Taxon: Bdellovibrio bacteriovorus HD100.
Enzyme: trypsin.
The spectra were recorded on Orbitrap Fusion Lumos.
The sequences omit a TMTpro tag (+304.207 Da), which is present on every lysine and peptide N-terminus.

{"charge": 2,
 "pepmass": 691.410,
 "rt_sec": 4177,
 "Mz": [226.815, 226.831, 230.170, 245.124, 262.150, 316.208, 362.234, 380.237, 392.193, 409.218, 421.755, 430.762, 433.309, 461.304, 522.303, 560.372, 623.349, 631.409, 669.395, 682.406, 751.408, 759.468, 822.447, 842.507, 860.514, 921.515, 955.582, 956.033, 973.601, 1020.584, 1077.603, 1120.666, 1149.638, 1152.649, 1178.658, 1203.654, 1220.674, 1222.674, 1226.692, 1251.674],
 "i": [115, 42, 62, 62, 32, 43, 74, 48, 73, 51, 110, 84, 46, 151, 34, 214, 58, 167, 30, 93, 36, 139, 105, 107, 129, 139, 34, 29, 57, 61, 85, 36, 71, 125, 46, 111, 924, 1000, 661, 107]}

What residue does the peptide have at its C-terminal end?
The residue is arginine (R).

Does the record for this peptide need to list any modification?
Nope.

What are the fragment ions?
560.372 b3, 631.409 b4, 461.304 b2, 921.515 y8, 759.468 b5, 860.514 b6, 842.507 b6-H2O, 822.447 y7, 682.406 precursor-H2O²⁺, 362.234 b1, 392.193 y3-NH3, 245.124 y2-NH3, 1020.584 y9, 623.349 y5, 973.601 b7, 409.218 y3, 433.309 a2, 751.408 y6, 1120.666 b8, 955.582 b7-H2O, 522.303 y4, 262.150 y2

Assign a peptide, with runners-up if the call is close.
GVVAQTLFSR
How sure: 0.99

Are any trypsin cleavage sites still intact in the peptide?
No site was missed.

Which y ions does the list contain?
y2, y3, y4, y5, y6, y7, y8 and y9.

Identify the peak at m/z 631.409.
For m/z 631.409, the assignment is b4: the first 4 residues (GVVA), charge 1+.